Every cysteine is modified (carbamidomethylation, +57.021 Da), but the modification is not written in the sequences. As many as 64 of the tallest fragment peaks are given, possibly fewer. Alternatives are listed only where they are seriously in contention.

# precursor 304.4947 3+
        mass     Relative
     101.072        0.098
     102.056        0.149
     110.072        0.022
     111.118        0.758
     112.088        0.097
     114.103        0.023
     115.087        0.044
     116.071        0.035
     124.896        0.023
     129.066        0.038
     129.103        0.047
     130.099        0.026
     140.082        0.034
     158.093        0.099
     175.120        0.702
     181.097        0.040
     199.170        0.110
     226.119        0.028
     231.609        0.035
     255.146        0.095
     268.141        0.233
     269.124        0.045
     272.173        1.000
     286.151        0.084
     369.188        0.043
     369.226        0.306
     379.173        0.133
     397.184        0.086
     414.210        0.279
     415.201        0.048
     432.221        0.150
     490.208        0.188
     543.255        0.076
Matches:
1. EREQPPR (99%)
Molecular formula: C37H62N14O13
Calculated monoisotopic mass: 910.4621 Da
Cleavages seen: 5 of 6
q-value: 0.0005
Order not fixed by the main ion series: E1-R2
What each peak is: Imm-Q at 101.072, a1+ at 102.056, Imm-R-NH3 at 112.088, y1-NH3+ at 158.093, y1+ at 175.120, internal QP at 226.119, y2-NH3+ at 255.146, b2-H2O+ at 268.141, b2-NH3+ at 269.124, y2+ at 272.173, b2+ at 286.151, b6++ at 369.188, y3+ at 369.226, b3-H2O+ at 397.184, internal REQ at 414.210, b3+ at 415.201, b4+ at 543.255

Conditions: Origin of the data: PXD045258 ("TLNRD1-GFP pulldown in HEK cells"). This one is from Homo sapiens. Cleaved with trypsin. Spectra from Orbitrap Fusion Lumos, fragmentation method HCD.